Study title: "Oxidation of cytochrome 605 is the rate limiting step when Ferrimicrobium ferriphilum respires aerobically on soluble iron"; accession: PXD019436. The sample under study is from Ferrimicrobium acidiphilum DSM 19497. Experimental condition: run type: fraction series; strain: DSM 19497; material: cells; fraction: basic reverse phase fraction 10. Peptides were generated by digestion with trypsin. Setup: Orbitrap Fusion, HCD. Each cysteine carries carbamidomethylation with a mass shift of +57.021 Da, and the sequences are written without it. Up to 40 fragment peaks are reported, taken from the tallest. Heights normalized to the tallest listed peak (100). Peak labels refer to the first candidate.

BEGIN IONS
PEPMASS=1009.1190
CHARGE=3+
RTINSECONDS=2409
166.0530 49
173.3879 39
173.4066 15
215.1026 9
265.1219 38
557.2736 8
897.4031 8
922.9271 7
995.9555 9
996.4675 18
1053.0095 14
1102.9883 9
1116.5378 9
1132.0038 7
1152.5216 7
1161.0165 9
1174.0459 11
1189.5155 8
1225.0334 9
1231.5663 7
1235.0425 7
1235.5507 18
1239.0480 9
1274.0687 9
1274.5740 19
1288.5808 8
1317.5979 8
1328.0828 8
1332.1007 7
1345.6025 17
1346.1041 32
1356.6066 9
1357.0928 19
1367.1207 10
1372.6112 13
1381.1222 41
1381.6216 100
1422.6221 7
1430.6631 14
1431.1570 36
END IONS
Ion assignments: 166.0530 (y1) | 215.1026 (b2) | 265.1219 (y2) | 557.2736 (b5) | 995.9555 (b17(2+)) | 1116.5378 (b19(2+)) | 1174.0459 (b20(2+)) | 1235.0425 (y22(2+)) | 1235.5507 (y22(2+) isotope) | 1288.5808 (b22(2+)) | 1328.0828 (y23(2+)) | 1345.6025 (b24(2+)) | 1346.1041 (b24(2+) isotope) | 1356.6066 (y24(2+)) | 1372.6112 (b25-NH3(2+)) | 1381.1222 (b25(2+)) | 1381.6216 (b25(2+) isotope) | 1430.6631 (b26(2+)) | 1431.1570 (b26(2+) isotope)
Sequence: VDVGWSEAPEAHHWELFLQDNDGGAVM[+15.9949]
Confidence: 0.90
Mass error: +0.1 ppm
Bond coverage: 11 of 26
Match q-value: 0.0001
Source protein: Uncharacterized protein (FEAC_01460, A0A0D8FYK0)
Organism: Ferrimicrobium acidiphilum
Measured neutral mass: 3024.335 Da
Order not shown by the fragments: V1-D2, S6-F17, L18-Q19, N21-D22